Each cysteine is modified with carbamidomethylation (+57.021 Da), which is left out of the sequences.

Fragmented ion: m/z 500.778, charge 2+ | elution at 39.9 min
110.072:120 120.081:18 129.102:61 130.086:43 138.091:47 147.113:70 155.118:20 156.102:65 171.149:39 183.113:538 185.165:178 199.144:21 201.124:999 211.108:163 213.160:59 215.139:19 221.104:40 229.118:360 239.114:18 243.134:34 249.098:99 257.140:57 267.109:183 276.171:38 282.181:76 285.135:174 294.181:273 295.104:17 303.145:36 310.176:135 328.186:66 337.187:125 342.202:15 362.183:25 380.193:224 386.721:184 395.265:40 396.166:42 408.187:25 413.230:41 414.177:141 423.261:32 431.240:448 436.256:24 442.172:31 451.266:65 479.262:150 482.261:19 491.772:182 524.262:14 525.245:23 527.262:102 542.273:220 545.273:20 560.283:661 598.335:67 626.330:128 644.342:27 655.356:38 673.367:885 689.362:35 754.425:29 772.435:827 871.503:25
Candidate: EVVIEHFK [0.99]
Cleavages seen: 7 of 7; Species: Homo sapiens; Neutral mass: 999.541 Da; Order taken from the database: none
Annotation:
110.07	imm H
120.08	imm F
129.10	y1-H2O
130.09	y1-NH3
147.11	y1
171.15	VV-CO internal
185.17	VI-CO internal
199.14	VV internal
201.12	a2
211.11	b2-H2O
213.16	VI internal
215.14	IE-CO internal
229.12	b2
239.11	EH-CO internal
243.13	IE internal
249.10	EH-H2O internal
257.14	HF-CO internal
267.11	EH internal
276.17	y2-H2O
285.14	HF internal
294.18	y2
310.18	b3-H2O
328.19	b3
337.19	y5^2
342.20	VIE internal
362.18	IEH-H2O internal
380.19	IEH internal
386.72	y6^2
396.17	EHF-H2O internal
413.23	y3-H2O
414.18	EHF internal
423.26	b4-H2O
431.24	y3
436.26	y7^2
479.26	VIEH internal
491.77	prec-H2O^2
527.26	IEHF internal
542.27	y4-H2O
560.28	y4
655.36	y5-H2O
673.37	y5
689.36	b6-H2O
754.43	y6-H2O
772.44	y6
871.50	y7

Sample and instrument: The sample under study is from Homo sapiens. Fragmentation was done with HCD.